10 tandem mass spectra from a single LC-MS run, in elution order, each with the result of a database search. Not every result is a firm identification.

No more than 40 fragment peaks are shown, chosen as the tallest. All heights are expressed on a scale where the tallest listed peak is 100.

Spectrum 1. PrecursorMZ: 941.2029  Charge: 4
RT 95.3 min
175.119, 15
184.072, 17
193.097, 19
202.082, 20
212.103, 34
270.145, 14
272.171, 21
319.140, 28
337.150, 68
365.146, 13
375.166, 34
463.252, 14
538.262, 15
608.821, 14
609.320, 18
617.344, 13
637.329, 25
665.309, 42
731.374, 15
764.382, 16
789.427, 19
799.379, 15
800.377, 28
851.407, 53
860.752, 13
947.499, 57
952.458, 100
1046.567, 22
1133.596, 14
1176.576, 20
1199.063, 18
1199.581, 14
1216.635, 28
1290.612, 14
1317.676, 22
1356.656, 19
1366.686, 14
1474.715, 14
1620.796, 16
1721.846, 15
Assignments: 463.252 -> y(5), 665.309 -> y(7) +SD, 764.382 -> y(8) +V, 851.407 -> y(9) +S, 952.458 -> y(10) +T, 538.262 -> b(5), 637.329 -> b(6) +V, 799.379 -> b(15)^2, 1199.063 -> b(23)^2, 1290.612 -> b(25)-NH3^2
Leading candidate: TDLAHVKPEGATFDDIGKGEEEGLSNVTSVSDSAASK, probability 90%
Calculated mass: 3760.7915 Da
Explained intensity: 32%
Cleavages seen: 9 of 36
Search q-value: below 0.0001
Protein match: Vitamin B12-dependent ribonucleotide reductase (nrdJ, Q5LRJ1)
Order taken from the database: T1-H5, K7-D15, I16-G23, L24-V27, S31-D32, S33-K37

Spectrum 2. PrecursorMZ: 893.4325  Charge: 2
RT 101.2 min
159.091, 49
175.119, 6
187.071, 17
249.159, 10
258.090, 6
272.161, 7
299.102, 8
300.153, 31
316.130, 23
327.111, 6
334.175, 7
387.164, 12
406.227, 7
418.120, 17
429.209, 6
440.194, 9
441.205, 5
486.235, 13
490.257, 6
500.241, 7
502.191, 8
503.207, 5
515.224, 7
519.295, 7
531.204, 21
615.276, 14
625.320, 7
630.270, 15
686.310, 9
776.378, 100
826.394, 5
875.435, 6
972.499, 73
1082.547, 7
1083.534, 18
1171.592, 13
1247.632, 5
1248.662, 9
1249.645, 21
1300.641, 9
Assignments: 519.295 -> y(4), 776.378 -> y(6) +PC[+57.0215], 972.499 -> y(8) +PV, 1171.592 -> y(10) +AQ, 1300.641 -> y(11) +E, 187.071 -> b(2) +DA, 300.153 -> b(3) +L, 486.235 -> b(4) +W, 615.276 -> b(5) +E, 686.310 -> b(6) +A, 1083.534 -> y(9)-NH3, 272.161 -> a(3), 258.090 -> internal PC[+57.0215], 316.130 -> internal WE, 387.164 -> internal WEA, 418.120 -> internal PC[+57.0215]C[+57.0215], 515.224 -> internal WEAQ, 531.204 -> internal PC[+57.0215]C[+57.0215]I, 630.270 -> internal PC[+57.0215]C[+57.0215]IV, 159.091 -> imm W
Leading candidate: DALWEAQPVPC[+57.0215]C[+57.0215]IVK, probability 99%
Calculated mass: 1784.8590 Da
Explained intensity: 75%
Cleavages seen: 8 of 14
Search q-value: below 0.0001
Protein match: Precorrin-8X methylmutase (cobH, Q5LPI3)
Order taken from the database: D1-A2, P8-V9, P10-C11, C12-K15

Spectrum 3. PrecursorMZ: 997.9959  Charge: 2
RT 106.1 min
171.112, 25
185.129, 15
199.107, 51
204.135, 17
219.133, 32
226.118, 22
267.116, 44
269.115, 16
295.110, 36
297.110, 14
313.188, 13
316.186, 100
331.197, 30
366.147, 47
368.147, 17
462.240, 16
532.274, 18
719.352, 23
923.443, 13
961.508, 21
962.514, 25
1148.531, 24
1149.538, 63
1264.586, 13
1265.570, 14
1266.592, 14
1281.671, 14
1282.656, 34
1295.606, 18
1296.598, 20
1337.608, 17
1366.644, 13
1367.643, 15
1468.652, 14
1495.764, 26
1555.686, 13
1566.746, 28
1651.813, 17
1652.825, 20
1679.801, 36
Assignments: 219.133 -> y(2) +TV, 316.186 -> y(3) +P, 1679.801 -> b(16), 1651.813 -> a(16), 1652.825 -> a(16) 13C
Leading candidate: TIDAEVVVAHC[+57.0215]AENGIPTV, probability 60%; or anything else, probability 40%

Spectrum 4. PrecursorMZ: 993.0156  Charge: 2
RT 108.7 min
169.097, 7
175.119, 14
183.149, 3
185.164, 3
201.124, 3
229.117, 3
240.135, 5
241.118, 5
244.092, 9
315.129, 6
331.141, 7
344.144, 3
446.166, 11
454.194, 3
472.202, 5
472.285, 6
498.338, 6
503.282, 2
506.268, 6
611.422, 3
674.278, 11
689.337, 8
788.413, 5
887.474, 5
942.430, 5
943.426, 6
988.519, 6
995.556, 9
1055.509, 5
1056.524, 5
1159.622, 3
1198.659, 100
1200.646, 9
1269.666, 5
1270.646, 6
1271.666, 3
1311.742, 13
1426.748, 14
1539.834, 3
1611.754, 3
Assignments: 175.119 -> y(1) +R, 472.285 -> y(4) +PTV, 689.337 -> y(6) +GC[+57.0215], 788.413 -> y(7) +V, 887.474 -> y(8) +V, 988.519 -> y(9) +T, 1198.659 -> y(11) +PI, 1311.742 -> y(12) +I, 1426.748 -> y(13) +D, 1539.834 -> y(14) +L, 331.141 -> b(3) +MAQ, 446.166 -> b(4) +D, 674.278 -> b(6) +LD, 201.124 -> internal TV, 229.117 -> internal DL, 244.092 -> internal QD, 315.129 -> internal AQD, 344.144 -> internal DLD, 472.202 -> internal QDLD
Leading candidate: MAQDLDIPITVVGC[+57.0215]PTVR, probability 99%
Calculated mass: 1984.0122 Da
Explained intensity: 70%
Cleavages seen: 11 of 17
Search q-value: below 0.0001
Protein match: Pantothenate synthetase (panC, Q5LWR2)
Order taken from the database: M1-Q3, P8-I9, G13-C14, P15-V17

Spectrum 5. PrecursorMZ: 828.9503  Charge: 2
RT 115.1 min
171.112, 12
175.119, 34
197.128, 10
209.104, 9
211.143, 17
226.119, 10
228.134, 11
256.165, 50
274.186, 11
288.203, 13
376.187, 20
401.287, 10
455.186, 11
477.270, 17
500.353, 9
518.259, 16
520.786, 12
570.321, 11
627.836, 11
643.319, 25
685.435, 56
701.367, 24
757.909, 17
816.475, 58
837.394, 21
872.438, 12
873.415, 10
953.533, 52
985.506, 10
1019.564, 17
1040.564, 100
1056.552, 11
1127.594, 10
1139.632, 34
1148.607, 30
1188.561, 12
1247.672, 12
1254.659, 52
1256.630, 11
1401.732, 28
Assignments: 175.119 -> y(1) +R, 288.203 -> y(2) +L, 401.287 -> y(3) +I, 500.353 -> y(4) +V, 685.435 -> y(6) +GQ, 816.475 -> y(7) +M, 953.533 -> y(8) +H, 477.270 -> y(8)^2, 1040.564 -> y(9) +S, 520.786 -> y(9)^2, 1139.632 -> y(10) +V, 570.321 -> y(10)^2, 1254.659 -> y(11) +D, 627.836 -> y(11)^2, 1401.732 -> y(12) +F, 701.367 -> y(12)^2, 757.909 -> y(13)^2 +L, 256.165 -> b(3) +AAL, 518.259 -> b(5) +FD, 228.134 -> internal QV, 376.187 -> internal LFD
Leading candidate: AALFDVSHMGQVILR, probability 99%
Calculated mass: 1655.8817 Da
Explained intensity: 71%
Cleavages seen: 12 of 14
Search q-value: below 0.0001
Protein match: aminomethyltransferase (gcvT, Q5LLH0)
Order taken from the database: G10-Q11

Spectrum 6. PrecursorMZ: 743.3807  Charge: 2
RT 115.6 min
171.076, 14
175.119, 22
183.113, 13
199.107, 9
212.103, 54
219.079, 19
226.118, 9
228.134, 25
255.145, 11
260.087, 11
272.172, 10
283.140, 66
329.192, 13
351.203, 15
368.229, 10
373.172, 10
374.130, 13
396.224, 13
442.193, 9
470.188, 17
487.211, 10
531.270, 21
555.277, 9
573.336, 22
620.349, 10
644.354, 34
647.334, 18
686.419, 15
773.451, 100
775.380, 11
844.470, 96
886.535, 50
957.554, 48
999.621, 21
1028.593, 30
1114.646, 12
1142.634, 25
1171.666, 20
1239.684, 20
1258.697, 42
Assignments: 175.119 -> y(1) +R, 272.172 -> y(2) +P, 329.192 -> y(3) +G, 531.270 -> y(5) +AM, 644.354 -> y(6) +I, 844.470 -> y(8) +TV, 957.554 -> y(9) +L, 1028.593 -> y(10) +A, 1142.634 -> y(11) +N, 1239.684 -> y(12) +P, 620.349 -> y(12)^2, 255.145 -> y(2)-NH3, 219.079 -> a(2), 283.140 -> internal PNA, 396.224 -> internal PNAL
Leading candidate: DMPNALTVIAMGPR, probability 99%
Calculated mass: 1484.7480 Da
Explained intensity: 45%
Cleavages seen: 10 of 13
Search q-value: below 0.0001
Protein match: Fructose-1,6-bisphosphatase (glpX, Q5LSN4)
Order taken from the database: D1-M2, T7-V8, A10-M11

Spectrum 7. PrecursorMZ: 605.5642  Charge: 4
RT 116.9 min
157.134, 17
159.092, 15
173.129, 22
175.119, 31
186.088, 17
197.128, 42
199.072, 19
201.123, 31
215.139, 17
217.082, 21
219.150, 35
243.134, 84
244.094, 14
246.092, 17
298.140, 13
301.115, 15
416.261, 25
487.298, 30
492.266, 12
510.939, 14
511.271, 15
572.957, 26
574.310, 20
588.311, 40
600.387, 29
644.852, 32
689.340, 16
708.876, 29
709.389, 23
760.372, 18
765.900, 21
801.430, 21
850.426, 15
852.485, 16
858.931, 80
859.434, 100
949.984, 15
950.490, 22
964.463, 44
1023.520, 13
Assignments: 852.485 -> b(7), 588.311 -> b(10)^2 +HDA, 644.852 -> b(11)^2 +I, 708.876 -> b(12)^2 +Q, 765.900 -> b(14)^2 +GG, 510.939 -> b(14)^3, 801.430 -> b(15)^2 +A, 858.931 -> b(16)^2 +D, 572.957 -> b(16)^3, 1023.520 -> b(19)^2 +ISE, 243.134 -> y(2)-H2O, 850.426 -> b(16)-NH3^2, 949.984 -> b(18)-H2O^2, 950.490 -> b(18)-NH3^2, 173.129 -> internal IS-CO, 199.072 -> internal SE-H2O, 201.123 -> internal IS, 217.082 -> internal SE, 244.094 -> internal GAD, 511.271 -> internal PQWV, 159.092 -> imm W, 859.434 -> b(16)^2 13C
Leading candidate: GRKPQWVHDAIQGGADISELEI, probability 90%
Calculated mass: 2418.2292 Da
Explained intensity: 61%
Cleavages seen: 8 of 21
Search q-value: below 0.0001
Protein match: DNA-binding protein, H-NS family (SPO0367, Q5LXF9)
Order taken from the database: G1-V7, H8-A10, I17-E19, L20-I22
Looks chimeric with: AGGDWEAVQDSVLAAGLR (3+, m/z 605.64): 175.119 -> y(1), 186.088 -> b(3), 301.115 -> b(4), 416.261 -> y(4), 487.298 -> y(5), 600.387 -> y(6)

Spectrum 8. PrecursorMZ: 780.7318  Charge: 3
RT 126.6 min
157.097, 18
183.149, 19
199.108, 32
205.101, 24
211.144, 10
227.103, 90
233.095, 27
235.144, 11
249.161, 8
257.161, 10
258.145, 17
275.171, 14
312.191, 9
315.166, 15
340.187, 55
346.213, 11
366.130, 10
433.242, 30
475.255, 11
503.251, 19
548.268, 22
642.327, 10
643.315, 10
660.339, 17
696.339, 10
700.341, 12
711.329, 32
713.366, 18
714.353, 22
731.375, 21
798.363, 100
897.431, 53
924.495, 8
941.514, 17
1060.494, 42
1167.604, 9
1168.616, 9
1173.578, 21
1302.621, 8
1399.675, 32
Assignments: 275.171 -> y(2) +QK, 433.242 -> y(4) +SA, 548.268 -> y(5) +D, 711.329 -> y(6) +Y, 798.363 -> y(7) +S, 897.431 -> y(8) +V, 1060.494 -> y(9) +Y, 1173.578 -> y(10) +L, 1302.621 -> y(11) +E, 1399.675 -> y(12) +P, 700.341 -> y(12)^2, 233.095 -> b(2) +TM, 660.339 -> b(6), 731.375 -> b(7) +A, 941.514 -> b(9) +PI, 1167.604 -> b(11) +PE, 257.161 -> y(2)-H2O, 258.145 -> y(2)-NH3, 642.327 -> b(6)-H2O, 643.315 -> b(6)-NH3, 713.366 -> b(7)-H2O, 714.353 -> b(7)-NH3, 205.101 -> a(2), 183.149 -> internal PI-CO, 199.108 -> internal PE-CO, 211.144 -> internal PI, 227.103 -> internal PE, 315.166 -> internal LSN, 340.187 -> internal IPE, 366.130 -> internal SYD, 503.251 -> internal PELY, 1168.616 -> b(11) 13C
Leading candidate: TMLSNLAPIPELYVSYDSAQK, probability 99%
Calculated mass: 2339.1719 Da
Explained intensity: 91%
Cleavages seen: 13 of 20
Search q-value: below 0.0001
Protein match: Adenylyl-sulfate kinase (sat, Q5LV02)
Order taken from the database: T1-M2, L3-L6, P8-I9, S18-A19, Q20-K21

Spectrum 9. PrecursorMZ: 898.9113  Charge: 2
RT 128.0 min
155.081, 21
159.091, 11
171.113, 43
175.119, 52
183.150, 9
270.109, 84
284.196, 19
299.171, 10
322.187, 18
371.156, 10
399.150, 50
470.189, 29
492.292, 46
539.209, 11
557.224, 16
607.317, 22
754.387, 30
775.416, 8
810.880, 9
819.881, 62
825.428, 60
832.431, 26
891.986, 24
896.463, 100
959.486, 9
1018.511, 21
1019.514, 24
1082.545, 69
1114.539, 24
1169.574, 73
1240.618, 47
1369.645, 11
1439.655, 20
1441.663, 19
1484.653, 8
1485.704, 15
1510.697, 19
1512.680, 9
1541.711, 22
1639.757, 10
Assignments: 175.119 -> y(1) +R, 322.187 -> y(2) +F, 492.292 -> y(4) +AV, 607.317 -> y(5) +D, 754.387 -> y(6) +F, 825.428 -> y(7) +A, 896.463 -> y(8) +A, 1082.545 -> y(9) +W, 1169.574 -> y(10) +S, 1240.618 -> y(11) +A, 1369.645 -> y(12) +E, 1541.711 -> y(14) +GD, 819.881 -> y(15)^2 +P, 557.224 -> b(6), 810.880 -> y(15)-H2O^2, 539.209 -> b(6)-H2O, 155.081 -> internal PG, 270.109 -> internal PGD, 371.156 -> internal TPGD, 399.150 -> internal PGDE, 470.189 -> internal PGDEA, 159.091 -> imm W
Leading candidate: GTPGDEASWAAFDAVFR, probability 99%
Calculated mass: 1795.8166 Da
Explained intensity: 73%
Cleavages seen: 13 of 16
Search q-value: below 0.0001
Protein match: Asp/Glu/Hydantoin racemase family protein (SPO3241, Q5LNG4)
Order taken from the database: G1-T2, G4-D5, A14-V15
Looks chimeric with: AVLAGGC[+57.0215]FWGMQDLIR (2+, m/z 897.44): 171.113 -> b(2), 284.196 -> b(3), 775.416 -> y(6), 832.431 -> y(7), 1018.511 -> y(8), 1439.655 -> y(12), 1510.697 -> y(13)

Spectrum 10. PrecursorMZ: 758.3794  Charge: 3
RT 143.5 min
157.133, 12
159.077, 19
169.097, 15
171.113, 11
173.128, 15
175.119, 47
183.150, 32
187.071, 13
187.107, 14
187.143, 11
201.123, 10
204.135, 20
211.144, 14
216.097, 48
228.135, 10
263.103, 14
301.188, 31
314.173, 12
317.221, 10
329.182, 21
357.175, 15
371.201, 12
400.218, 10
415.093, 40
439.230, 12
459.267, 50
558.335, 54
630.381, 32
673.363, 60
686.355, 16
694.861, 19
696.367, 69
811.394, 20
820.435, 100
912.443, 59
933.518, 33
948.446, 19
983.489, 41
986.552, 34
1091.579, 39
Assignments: 175.119 -> y(1) +R, 459.267 -> y(5), 558.335 -> y(6) +V, 673.363 -> y(7) +D, 820.435 -> y(8) +F, 933.518 -> y(9) +L, 1091.579 -> y(11) +GT, 211.144 -> b(2) +PI, 686.355 -> b(6), 948.446 -> b(8) +FD, 371.201 -> y(4)-NH3, 183.150 -> a(2), 159.077 -> internal GT, 171.113 -> internal VA, 187.071 -> internal DA, 263.103 -> internal FD, 357.175 -> internal DVAA
Leading candidate: PITTC[+57.0215]IFDAYGTLFDVAAAAR, probability 99%
Calculated mass: 2272.1198 Da
Explained intensity: 49%
Cleavages seen: 10 of 20
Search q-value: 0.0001
Protein match: (S)-2-haloacid dehalogenase (dehII, Q5LKE4)
Order taken from the database: P1-I2, T3-I6, F7-D8, A9-Y10, G11-T12

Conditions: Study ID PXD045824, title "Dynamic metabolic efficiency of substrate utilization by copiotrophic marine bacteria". The study's record names Alteromonas macleodii and Ruegeria pomeroyi DSS-3. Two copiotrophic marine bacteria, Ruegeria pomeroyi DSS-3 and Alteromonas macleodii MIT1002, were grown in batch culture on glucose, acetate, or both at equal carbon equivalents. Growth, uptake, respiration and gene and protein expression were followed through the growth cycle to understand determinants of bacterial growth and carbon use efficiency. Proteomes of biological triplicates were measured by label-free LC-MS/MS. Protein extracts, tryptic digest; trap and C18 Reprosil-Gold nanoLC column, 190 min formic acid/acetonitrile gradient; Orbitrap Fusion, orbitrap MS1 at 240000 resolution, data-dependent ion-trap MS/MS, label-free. Sample details: strain: DSS-3; material: cells; medium: acetate. Digestion protease: trypsin. The measurements were made on Orbitrap Fusion.